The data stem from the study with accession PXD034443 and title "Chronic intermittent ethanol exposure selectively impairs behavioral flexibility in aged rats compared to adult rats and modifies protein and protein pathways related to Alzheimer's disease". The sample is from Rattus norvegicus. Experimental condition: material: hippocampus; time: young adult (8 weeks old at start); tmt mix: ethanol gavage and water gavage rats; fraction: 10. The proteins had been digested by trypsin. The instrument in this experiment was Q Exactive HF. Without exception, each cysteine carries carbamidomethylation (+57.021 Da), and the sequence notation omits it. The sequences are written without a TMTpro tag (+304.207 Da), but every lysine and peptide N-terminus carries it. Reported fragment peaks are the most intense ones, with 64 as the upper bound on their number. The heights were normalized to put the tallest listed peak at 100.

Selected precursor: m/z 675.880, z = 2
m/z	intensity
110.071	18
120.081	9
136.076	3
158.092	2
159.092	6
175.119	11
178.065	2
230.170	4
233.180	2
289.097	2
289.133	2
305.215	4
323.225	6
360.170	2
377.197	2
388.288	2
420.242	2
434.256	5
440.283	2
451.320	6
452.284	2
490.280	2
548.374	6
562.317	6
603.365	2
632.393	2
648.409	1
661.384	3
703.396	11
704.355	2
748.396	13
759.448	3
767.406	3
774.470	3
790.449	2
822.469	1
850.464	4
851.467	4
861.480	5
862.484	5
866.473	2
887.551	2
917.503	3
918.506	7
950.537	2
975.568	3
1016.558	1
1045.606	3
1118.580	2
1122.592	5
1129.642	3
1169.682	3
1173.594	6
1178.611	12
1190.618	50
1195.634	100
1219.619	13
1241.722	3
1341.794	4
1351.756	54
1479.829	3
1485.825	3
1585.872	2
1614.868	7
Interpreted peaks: y(1) = 175.119; y(3) = 377.197; y(4) = 490.280; y(5) = 603.365; y(7) = 917.503; b(1) = 434.256; b(2) = 562.317; b(3) = 748.396; b(4) = 861.480; b(6) = 1045.606; y(1)-NH3 = 158.092; y(2)-NH3 = 289.133; y(3)-NH3 = 360.170; immonium W = 159.092; whole tag = 305.215
Proposed peptide: EQWLLAMR, probability 0.90
Molecular formula: C55[13C]7H100N14[15N]2O15S
Intensity explained: 15%
Bonds covered: 7 of 7
Observed mass: 1349.745 Da